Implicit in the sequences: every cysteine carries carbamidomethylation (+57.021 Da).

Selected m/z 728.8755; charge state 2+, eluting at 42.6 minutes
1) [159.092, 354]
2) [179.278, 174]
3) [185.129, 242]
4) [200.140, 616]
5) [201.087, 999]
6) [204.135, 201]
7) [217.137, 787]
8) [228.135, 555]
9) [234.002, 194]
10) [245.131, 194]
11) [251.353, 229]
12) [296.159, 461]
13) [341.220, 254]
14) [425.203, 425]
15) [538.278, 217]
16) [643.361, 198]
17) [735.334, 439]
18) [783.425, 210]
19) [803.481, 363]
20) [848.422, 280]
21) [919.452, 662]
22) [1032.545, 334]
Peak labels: 919.45 [y_8], 296.16 [b_3], 735.33 [y_6], 425.20 [b_4], 1032.55 [y_9], 848.42 [y_7], 341.22 [int(INL)], 538.28 [b_5]
Top candidate: (pyro)-QIAEIAINLDDMK 90%
Molecular formula: C63H105N15O22S
Calculated monoisotopic mass: 1455.7279 Da
Mass error: +5.8 ppm
Share of listed intensity explained: 37%
Bond coverage: 5 of 12
Observed mass: 1455.736 Da

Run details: Sample conditions: organism: Plasmodium falciparum; strain: NF54; extract: streptavidin pull-down of biotinylated proteins; method: nanoLC-MS/MS Orbitrap Exploris 480 DDA positive mode. Protein digestion was performed with trypsin. Fragmentation was done with HCD.